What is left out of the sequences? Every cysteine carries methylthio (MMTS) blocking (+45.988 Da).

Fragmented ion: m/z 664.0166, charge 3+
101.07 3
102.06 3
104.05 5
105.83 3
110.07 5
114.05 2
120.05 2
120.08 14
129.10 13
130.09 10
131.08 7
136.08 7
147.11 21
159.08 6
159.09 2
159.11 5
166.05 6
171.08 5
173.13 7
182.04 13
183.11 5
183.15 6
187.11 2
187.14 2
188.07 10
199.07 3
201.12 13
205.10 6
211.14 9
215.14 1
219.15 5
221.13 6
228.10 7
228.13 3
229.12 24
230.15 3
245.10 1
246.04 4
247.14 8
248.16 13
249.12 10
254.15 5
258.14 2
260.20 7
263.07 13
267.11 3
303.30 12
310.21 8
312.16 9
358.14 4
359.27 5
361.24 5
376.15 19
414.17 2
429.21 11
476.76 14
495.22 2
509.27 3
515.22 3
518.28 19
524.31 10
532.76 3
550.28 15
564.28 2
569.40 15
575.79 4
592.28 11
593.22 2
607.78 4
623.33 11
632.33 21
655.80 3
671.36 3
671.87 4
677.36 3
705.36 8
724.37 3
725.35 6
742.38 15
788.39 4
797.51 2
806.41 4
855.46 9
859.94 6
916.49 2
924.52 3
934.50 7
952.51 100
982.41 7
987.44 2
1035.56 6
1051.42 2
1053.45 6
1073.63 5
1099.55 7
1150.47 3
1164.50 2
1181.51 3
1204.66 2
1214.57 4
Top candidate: ASITFEHMFEEVPIVIK, secure
Modifications: none; Formula: C93H144N20O26S; Precursor error: -0.1 ppm; Explained intensity: 19%; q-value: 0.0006; From protein: Eukaryotic translation initiation factor 3 subunit H (Eif3h, Q91WK2); Precursor neutral mass: 1989.028 Da; Order not fixed by the main ion series: A1-S2, T4-E6, F9-E10, E11-V12, P13-I14
Fragment matches: 102.06 [imm(E)], 104.05 [imm(M)], 110.07 [imm(H)], 120.08 [imm(F)], 129.10 [y1-H2O], 130.09 [y1-NH3], 131.08 [a2], 147.11 [y1], 159.08 [b2], 254.15 [b3-H2O], 260.20 [y2], 359.27 [y3], 569.40 [y5], 671.36 [y11²⁺], 671.87 [y11²⁺ isotope], 797.51 [y7], 859.94 [y14²⁺], 916.49 [y15²⁺], 1073.63 [y9], 1204.66 [y10]

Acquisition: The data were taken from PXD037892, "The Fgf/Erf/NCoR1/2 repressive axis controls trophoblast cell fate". Derived from Mus musculus. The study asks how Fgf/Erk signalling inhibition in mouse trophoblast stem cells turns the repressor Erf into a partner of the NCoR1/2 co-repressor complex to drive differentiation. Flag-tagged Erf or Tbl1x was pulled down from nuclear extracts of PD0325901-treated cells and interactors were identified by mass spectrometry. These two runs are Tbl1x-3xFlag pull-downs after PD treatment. The sample: strain: TSGFP trophoblast stem cell line; material: trophoblast stem cells; genotype: Tbl1x-3xFlag overexpression; treatment: PD0325901; dose: 3 µM; extract: anti-FLAG co-immunoprecipitation of nuclear extract, on-bead digest; method: Q Exactive HF. Enzyme used for proteolysis: trypsin. The technique used to fragment the peptides was HCD.